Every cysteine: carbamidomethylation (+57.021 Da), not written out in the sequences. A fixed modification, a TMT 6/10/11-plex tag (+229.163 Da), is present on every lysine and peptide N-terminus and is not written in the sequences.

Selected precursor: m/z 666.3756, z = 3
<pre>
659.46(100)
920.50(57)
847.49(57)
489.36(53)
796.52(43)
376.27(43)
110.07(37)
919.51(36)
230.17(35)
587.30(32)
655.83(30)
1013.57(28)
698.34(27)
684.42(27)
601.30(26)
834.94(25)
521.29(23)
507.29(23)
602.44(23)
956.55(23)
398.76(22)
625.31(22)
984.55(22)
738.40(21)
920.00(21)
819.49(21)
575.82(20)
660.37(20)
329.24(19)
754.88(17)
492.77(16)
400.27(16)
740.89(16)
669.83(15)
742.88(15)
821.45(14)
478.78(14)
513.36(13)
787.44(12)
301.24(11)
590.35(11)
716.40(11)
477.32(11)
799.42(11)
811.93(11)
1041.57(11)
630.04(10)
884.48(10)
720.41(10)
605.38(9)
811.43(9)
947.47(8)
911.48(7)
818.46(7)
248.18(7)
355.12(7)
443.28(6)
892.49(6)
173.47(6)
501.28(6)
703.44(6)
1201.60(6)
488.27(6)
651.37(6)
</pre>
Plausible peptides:
- VAIGGGYHGCHGILK - very high
Theoretical neutral mass: 1996.1082 Da
Error: -1.6 ppm
Share of listed intensity explained: 69%
Backbone bonds with an ion: 12 of 14
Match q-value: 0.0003
Ions assigned: 376.27 y1+ | 489.36 y2+ | 602.44 y3+ | 659.46 y4+ | 796.52 y5+ | 398.76 y5++ | 956.55 y6+ | 478.78 y6++ | 1013.57 y7+ | 507.29 y7++ | 575.82 y8++ | 742.88 y12++ | 799.42 y13++ | 834.94 y14++ | 329.24 b1+ | 400.27 b2+ | 513.36 b3+ | 684.42 b6+ | 847.49 b7+ | 984.55 b8+ | 492.77 b8++ | 1041.57 b9+ | 521.29 b9++ | 1201.60 b10+ | 601.30 b10++ | 669.83 b11++ | 698.34 b12++ | 754.88 b13++ | 811.43 b14++ | 301.24 a1+ | 819.49 a7+ | 660.37 precursor-H2O+++ | 355.12 int(HGC) | 110.07 immonium H | 230.17 whole tag | 811.93 b14++ isotope

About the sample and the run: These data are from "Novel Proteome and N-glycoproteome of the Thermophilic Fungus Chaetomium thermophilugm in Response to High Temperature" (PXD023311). Sample source (organism): Thermochaetoides thermophila. Sample details: strain: CGMCC 3.17990; material: mycelium; medium: CCM medium; time: 3 days growth; temperature: 30, 50 and 55 °C mixed in one TMT set; fraction: 7. The protease here was trypsin. Spectra were acquired by HCD fragmentation; the instrument was Q Exactive Plus.